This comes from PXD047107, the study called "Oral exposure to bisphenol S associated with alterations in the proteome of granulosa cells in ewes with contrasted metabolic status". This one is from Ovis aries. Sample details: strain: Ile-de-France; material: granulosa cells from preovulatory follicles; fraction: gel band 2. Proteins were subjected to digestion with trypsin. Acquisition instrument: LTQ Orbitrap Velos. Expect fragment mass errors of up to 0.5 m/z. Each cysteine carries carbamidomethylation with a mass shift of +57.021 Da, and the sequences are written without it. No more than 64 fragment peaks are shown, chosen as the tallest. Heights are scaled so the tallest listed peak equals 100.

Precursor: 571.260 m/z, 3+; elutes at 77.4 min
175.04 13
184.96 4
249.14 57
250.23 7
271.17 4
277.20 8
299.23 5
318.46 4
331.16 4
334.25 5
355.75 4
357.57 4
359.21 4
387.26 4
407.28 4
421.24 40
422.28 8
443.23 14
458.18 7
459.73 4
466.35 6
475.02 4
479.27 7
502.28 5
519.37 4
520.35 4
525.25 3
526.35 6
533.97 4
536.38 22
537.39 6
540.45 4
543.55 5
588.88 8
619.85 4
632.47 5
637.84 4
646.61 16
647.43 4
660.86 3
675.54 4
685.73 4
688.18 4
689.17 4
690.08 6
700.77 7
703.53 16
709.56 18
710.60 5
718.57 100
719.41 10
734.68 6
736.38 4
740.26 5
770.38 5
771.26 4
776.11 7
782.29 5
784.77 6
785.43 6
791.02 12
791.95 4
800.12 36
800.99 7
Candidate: LYGPSSVSFAEDFVR, carrying a calcium ion in place of two protons (+37.947 Da) at an undetermined site
Certainty: 90%
Observed mass: 1710.758 Da
Labelled peaks: 175.04 -> y1 | 421.24 -> y3 | 536.38 -> y4 | 703.53 -> y5 | 718.57 -> y13++ | 800.12 -> y14++ | 277.20 -> b2 | 334.25 -> b3 | 646.61 -> b12++ | 709.56 -> y13-H2O++ | 791.02 -> y14-H2O++ | 249.14 -> a2 | 588.88 -> b11++ or y10-H2O++ | 422.28 -> y3 isotope | 537.39 -> y4 isotope